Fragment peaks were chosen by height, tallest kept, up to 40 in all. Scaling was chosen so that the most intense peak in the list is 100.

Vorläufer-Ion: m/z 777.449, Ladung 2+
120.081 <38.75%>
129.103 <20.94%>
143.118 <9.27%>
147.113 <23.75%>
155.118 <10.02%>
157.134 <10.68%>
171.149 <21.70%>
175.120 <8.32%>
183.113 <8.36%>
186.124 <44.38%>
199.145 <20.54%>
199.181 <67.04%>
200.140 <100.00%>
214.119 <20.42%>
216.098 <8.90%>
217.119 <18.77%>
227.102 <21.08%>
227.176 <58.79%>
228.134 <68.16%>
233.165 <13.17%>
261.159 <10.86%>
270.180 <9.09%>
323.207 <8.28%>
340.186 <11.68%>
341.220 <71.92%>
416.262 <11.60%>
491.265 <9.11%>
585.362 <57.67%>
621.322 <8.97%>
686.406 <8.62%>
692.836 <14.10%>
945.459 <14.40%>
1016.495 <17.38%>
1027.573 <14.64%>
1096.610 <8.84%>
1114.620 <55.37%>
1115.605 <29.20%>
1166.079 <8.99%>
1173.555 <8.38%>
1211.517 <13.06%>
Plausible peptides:
  ILNVSGGINTPEIVK, probability 0.99
Calculated monoisotopic mass: 1552.8825 Da; Matched intensity: 48%; Bonds covered: 7 of 14; Source protein: Hydrolase (TPE_0886, S5ZLC7); Residues the ladder does not order: G6-N9, P11-V14
Marked peaks:
147.113 → y1 +K
585.362 → y5
686.406 → y6 +T
1027.573 → y10
1114.620 → y11 +S
227.176 → b2 +IL
341.220 → b3 +N
129.103 → y1-H2O
1096.610 → y11-H2O
323.207 → b3-H2O
199.181 → a2
228.134 → int. GGI
340.186 → int. PEI

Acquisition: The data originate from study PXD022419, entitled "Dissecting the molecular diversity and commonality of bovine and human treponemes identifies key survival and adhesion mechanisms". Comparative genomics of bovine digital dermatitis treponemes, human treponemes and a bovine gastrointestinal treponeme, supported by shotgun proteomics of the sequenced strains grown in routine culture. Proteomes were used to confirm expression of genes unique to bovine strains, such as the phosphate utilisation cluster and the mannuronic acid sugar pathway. Enzyme used for proteolysis: trypsin. Spectra from Q Exactive.